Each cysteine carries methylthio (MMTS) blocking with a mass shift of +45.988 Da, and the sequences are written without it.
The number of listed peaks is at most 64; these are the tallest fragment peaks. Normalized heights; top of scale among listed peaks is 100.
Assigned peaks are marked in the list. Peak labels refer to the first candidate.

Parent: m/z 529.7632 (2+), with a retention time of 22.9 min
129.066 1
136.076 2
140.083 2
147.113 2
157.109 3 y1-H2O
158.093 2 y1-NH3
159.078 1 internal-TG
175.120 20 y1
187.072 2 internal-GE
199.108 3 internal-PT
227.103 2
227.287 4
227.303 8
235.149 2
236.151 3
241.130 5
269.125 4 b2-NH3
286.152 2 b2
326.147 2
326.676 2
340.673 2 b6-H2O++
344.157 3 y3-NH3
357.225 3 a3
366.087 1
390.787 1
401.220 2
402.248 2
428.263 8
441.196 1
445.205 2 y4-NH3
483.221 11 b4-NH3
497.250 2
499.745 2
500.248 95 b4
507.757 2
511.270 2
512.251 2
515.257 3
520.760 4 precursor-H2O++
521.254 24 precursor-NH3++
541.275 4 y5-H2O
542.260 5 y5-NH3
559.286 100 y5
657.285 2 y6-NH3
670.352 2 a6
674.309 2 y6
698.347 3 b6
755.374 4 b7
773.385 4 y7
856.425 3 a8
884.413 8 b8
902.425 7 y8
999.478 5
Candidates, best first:
  REVDPTGER: very strong, 99%
Molecular formula: C42H71N15O17 | Mass error: -3.2 ppm | Explained intensity: 83% | Backbone bonds with an ion: 7 of 8 | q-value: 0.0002 | Protein's organism: Arabidopsis thaliana | Termini: one end was not made by the enzyme

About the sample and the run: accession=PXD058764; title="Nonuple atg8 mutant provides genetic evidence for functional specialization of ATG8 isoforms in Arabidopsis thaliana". The sample derives from Arabidopsis thaliana. Sample conditions: strain: Col-0; material: seedlings, 7-day-old; extract: streptavidin pull-down of biotinylated proteins, on-bead trypsin digest. enzyme=trypsin. Fragmentation was carried out by HCD, with Orbitrap Exploris 480 as the instrument.